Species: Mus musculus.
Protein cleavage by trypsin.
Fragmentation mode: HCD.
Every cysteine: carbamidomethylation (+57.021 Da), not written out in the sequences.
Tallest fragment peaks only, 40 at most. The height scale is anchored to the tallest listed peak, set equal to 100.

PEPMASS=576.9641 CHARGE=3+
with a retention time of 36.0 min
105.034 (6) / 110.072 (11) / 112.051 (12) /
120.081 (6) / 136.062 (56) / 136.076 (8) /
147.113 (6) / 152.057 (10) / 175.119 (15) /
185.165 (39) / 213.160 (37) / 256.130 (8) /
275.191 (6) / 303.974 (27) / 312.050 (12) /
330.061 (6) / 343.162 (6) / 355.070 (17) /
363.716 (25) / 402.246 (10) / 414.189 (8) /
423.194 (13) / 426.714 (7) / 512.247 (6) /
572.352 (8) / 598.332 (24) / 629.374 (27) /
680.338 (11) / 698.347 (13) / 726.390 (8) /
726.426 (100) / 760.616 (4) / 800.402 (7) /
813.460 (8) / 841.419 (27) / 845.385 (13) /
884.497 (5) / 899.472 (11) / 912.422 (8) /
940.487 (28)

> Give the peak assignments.
175.119 y1 +R; 402.246 y4 +GAV; 572.352 y6 +GL; 629.374 y7 +G; 726.426 y8 +P; 363.716 y8++; 813.460 y9 +S; 884.497 y10 +A; 512.247 b5; 698.347 b7 +SV; 845.385 b8 +M(+15.99); 423.194 b8++; 680.338 b7-H2O; 414.189 b8-H2O++; 256.130 int. ASP; 110.072 imm. H

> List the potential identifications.
  SSLHSSVM(+15.99)ASPGGLGAVR: 0.99

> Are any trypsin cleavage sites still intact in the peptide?
None were missed.